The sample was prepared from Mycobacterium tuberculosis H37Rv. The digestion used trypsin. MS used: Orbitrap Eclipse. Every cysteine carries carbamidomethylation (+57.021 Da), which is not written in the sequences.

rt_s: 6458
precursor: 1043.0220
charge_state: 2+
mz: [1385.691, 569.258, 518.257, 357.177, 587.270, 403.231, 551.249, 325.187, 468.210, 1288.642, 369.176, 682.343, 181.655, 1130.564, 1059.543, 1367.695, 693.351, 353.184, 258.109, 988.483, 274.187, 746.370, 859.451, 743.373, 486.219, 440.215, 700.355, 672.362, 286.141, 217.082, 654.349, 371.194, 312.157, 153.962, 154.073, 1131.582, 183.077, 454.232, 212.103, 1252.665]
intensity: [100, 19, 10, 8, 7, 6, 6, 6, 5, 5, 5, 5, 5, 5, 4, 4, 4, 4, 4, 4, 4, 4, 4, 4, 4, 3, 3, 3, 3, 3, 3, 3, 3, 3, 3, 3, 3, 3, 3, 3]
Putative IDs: {"EAGLDTIPGTAAEILDDEVR": "99%"}
Mods: none
Formula: C88H145N23O35
Share of listed intensity explained: 82%
Bonds covered: 14 of 19
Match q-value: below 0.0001
Organism: Mycobacterium tuberculosis
Neutral mass: 2084.029 Da
Order not shown by the fragments: E1-G3, G9-T10, L15-D16, V19-R20
Annotated peaks: 183.08 -> b2-18; 217.08 -> internal DT; 258.11 -> b3; 274.19 -> y2; 286.14 -> internal GLD; 353.18 -> b4-18; 357.18 -> internal AGLD; 371.19 -> b4; 403.23 -> y3; 468.21 -> b5-18; 486.22 -> b5; 518.26 -> y4; 569.26 -> b6-18; 587.27 -> b6; 672.36 -> a7; 682.34 -> b7-18; 693.35 -> y13(2+); 700.36 -> b7; 746.37 -> y6; 859.45 -> y7; 988.48 -> y8; 1059.54 -> y9; 1130.56 -> y10; 1288.64 -> y12; 1367.70 -> y13-18; 1385.69 -> y13